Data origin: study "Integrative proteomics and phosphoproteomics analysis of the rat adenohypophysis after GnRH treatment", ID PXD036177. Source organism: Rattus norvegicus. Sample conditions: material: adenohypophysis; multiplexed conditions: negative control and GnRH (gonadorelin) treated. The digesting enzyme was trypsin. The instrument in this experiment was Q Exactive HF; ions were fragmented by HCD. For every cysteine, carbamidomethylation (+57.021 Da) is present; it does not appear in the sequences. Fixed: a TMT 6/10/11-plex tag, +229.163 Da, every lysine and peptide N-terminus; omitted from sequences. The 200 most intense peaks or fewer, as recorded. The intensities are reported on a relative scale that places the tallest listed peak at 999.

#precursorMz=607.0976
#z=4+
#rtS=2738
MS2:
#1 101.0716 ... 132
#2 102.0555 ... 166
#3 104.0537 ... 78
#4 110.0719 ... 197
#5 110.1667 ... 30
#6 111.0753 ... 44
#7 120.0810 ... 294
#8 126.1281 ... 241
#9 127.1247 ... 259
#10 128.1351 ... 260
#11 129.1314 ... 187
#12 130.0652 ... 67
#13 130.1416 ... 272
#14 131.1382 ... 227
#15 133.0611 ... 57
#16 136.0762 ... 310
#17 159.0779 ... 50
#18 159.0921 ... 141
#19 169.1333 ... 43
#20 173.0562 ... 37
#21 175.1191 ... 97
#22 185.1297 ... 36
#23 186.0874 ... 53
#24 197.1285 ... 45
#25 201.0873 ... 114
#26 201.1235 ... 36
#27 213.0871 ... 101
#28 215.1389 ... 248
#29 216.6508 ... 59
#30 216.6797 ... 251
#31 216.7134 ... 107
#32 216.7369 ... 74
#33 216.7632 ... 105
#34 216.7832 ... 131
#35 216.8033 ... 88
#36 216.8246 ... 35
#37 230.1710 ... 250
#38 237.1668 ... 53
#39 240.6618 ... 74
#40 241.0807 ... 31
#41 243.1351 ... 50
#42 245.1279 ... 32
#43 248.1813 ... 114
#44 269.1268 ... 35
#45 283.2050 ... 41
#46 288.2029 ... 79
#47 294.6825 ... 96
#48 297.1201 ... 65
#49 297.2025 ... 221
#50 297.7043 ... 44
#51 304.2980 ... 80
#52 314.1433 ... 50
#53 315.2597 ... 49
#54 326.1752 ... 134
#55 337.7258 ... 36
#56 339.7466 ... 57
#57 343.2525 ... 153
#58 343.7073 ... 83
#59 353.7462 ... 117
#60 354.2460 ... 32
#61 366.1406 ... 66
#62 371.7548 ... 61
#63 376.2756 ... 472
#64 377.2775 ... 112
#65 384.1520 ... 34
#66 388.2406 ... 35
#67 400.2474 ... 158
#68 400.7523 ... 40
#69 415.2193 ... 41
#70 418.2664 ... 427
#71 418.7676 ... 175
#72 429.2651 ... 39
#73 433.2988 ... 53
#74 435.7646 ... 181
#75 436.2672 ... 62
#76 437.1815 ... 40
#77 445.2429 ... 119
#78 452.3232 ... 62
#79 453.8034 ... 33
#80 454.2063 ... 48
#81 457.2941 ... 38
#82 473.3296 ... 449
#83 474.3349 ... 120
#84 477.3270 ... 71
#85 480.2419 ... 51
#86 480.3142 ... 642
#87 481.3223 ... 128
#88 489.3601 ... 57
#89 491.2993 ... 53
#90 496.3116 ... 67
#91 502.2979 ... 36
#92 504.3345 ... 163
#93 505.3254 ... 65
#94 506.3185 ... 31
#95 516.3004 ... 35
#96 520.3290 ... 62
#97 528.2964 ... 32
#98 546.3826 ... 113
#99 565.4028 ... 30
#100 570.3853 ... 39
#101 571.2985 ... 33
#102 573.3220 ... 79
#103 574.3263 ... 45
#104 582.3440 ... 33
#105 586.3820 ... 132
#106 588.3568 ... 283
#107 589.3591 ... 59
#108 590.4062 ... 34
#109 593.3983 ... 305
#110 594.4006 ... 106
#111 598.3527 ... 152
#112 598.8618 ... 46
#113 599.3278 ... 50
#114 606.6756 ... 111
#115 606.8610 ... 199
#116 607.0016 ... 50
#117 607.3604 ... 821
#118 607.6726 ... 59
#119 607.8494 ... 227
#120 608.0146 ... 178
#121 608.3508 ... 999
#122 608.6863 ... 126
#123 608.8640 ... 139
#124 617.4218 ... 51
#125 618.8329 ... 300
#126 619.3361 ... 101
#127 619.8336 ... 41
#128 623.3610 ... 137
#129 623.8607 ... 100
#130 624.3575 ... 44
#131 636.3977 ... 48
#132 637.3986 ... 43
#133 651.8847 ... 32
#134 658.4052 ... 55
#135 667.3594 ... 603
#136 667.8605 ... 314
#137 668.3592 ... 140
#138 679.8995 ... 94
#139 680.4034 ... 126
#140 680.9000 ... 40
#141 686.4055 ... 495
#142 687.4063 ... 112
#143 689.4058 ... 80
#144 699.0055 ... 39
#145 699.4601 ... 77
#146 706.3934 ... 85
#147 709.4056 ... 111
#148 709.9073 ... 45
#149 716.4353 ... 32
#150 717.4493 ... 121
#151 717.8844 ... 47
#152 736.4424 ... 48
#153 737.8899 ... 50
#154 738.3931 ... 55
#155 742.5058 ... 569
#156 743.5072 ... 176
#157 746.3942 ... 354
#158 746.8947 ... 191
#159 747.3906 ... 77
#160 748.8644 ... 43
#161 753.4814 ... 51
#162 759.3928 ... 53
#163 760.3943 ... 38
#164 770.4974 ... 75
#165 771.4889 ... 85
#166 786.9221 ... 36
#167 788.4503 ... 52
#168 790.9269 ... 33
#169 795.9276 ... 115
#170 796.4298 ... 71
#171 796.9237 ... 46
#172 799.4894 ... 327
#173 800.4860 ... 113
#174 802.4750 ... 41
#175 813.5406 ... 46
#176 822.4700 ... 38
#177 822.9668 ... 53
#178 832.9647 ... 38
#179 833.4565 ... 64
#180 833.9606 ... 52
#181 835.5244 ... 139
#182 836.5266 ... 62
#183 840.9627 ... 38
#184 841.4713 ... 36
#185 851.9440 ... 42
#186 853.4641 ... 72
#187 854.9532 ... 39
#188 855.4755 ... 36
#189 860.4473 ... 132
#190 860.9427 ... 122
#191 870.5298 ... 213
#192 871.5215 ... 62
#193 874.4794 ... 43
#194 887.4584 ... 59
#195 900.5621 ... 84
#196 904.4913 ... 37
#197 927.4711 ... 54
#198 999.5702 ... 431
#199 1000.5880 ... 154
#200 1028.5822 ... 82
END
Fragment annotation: none made
Best hit: not identified